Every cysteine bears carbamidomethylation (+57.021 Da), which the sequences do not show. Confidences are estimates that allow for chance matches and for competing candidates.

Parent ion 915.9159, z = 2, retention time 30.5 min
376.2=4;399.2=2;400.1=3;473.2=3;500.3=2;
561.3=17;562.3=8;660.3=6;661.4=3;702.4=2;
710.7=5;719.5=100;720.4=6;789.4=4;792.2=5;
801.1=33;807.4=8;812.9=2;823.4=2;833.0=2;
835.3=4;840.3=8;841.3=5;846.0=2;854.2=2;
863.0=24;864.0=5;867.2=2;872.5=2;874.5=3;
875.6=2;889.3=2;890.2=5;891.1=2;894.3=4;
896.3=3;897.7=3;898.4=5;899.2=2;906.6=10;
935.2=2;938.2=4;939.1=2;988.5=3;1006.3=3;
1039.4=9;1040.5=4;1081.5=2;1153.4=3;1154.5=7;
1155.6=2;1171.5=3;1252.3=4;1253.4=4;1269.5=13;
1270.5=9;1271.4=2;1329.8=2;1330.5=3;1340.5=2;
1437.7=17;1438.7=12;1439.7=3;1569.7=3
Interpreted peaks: y13²⁺ = 719.5, y14²⁺ = 801.1, y13 = 1437.7, y5 = 561.3, y11 = 1269.5, y13 iso1 = 1438.7, parent-H2O²⁺ = 906.6, y9 = 1039.4, y7 = 807.4, b7 = 792.2, b3-H2O = 376.2, y9 iso1 = 1040.5, y7-H2O = 789.4, b9-H2O = 1006.3, b10-H2O = 1153.4, b10 = 1171.5, b4-H2O = 473.2, y12 = 1340.5
First choice: ETYPAN[+0.9840]DTMFVGETVR 95%
Mods: deamidation on N6
Monoisotopic mass: 1829.8142 Da
Error: +1.7 ppm
Backbone bonds with an ion: 8 of 15
Neutral mass: 1829.817 Da
Order taken from the database: E1-T2, N6-D7, T8-M9, G12-R16

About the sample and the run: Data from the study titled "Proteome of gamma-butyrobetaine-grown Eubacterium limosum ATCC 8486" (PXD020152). This one is from Eubacterium limosum. The protease here was trypsin. Analysis was carried out on Orbitrap Fusion. Fragment m/z values are accurate only to about 0.5.